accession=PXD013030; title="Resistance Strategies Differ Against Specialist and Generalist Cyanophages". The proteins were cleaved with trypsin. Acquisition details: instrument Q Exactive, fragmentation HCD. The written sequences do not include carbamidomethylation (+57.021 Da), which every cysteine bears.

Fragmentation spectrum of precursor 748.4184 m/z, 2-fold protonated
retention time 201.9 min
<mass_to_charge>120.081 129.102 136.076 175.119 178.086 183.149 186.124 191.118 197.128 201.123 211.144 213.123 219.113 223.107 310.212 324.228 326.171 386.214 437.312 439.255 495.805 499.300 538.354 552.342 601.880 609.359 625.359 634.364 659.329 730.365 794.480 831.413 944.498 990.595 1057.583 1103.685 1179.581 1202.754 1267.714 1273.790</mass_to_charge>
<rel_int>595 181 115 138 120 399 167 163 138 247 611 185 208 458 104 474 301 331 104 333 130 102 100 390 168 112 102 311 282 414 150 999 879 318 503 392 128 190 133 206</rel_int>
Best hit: no peptide assigned